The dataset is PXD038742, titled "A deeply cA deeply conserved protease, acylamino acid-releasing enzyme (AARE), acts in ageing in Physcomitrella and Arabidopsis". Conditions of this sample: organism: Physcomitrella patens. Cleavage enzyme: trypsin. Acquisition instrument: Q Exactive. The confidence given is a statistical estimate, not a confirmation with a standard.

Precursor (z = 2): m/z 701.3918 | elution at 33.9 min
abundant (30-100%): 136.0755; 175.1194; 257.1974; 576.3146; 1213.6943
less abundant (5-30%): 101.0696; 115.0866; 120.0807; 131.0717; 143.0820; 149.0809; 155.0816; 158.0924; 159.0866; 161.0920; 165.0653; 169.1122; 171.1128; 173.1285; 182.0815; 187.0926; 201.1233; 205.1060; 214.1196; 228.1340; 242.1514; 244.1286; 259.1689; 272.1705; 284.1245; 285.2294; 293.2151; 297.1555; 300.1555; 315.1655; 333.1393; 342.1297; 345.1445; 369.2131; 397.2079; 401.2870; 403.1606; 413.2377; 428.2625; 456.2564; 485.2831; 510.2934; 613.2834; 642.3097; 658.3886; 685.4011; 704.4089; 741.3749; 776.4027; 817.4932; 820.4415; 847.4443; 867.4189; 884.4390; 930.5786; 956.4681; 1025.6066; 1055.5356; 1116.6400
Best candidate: STPGEIIKPGQFK [0.99]
Molecular formula: C64H104N16O19 | Mass error: +1.9 ppm | Explained intensity: 29% | Bonds covered: 6 of 12 | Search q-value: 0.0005 | Protein: DnaJ-like protein (LOC112274260, A0A2K1ISN7) | Order not shown by the fragments: S1-T2, G4-E5, P9-K13
Annotation:
y_5: 576.3146
y_6: 704.4089
y_7: 817.4932
y_8: 930.5786
y_10: 1116.6400
y_11: 1213.6943
a_2: 161.0920
int(PGE): 284.1245
int(GEI): 300.1555
int(PGEI): 397.2079
int(GEII): 413.2377
int(PGEII): 510.2934
imm Q: 101.0696
imm F: 120.0807